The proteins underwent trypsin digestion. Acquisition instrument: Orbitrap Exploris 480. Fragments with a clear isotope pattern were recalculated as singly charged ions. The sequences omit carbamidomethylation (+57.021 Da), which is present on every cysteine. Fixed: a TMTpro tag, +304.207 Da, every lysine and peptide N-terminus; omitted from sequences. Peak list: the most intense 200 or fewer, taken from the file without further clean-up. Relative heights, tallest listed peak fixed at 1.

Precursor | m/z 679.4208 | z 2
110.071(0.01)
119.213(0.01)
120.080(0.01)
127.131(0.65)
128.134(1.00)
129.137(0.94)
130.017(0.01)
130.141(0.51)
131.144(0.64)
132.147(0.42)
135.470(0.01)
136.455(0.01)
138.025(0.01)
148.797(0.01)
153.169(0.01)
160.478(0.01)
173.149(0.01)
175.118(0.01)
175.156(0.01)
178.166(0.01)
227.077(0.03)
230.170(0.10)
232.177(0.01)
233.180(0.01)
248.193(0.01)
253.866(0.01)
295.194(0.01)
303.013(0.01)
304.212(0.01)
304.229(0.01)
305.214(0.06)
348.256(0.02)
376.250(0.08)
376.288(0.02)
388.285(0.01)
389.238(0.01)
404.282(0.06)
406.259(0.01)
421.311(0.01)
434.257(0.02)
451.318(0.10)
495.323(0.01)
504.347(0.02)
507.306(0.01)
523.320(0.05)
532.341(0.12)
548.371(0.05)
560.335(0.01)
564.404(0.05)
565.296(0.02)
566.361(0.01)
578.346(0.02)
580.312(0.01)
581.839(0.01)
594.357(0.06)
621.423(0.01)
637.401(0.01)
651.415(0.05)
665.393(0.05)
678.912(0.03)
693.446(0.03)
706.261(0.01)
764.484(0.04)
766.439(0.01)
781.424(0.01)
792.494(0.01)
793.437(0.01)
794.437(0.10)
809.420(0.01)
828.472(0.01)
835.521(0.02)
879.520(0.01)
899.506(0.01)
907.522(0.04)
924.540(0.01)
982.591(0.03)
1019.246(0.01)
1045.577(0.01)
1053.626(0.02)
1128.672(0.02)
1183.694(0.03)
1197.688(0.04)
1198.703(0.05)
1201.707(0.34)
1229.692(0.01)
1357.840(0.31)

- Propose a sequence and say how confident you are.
    AFAAELK (prob. 99%)

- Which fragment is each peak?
  120.08 F immonium, 127.13 tag reporter, 128.13 tag reporter, 129.14 tag reporter, 130.14 tag reporter, 131.14 tag reporter, 132.15 tag reporter, 305.21 cleaved tag, 348.26 a1+, 376.25 b1+, 451.32 y1+, 495.32 a2+, 523.32 b2+, 564.40 y2+, 566.36 a3+, 594.36 b3+, 637.40 a4+, 665.39 b4+, 693.45 y3+, 764.48 y4+, 766.44 a5+, 794.44 b5+, 835.52 y5+, 879.52 a6+, 907.52 b6+, 982.59 y6+, 1357.84 p+

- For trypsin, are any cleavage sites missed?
  Zero.

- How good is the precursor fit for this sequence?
  The theoretical m/z is 679.4204, which gives an error of +0.6 ppm.

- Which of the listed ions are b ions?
  b1, b2, b3, b4, b5 and b6.

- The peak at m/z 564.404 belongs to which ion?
  That's y2+ at m/z 564.404, in other words the last 2 residues (LK), charge 1+.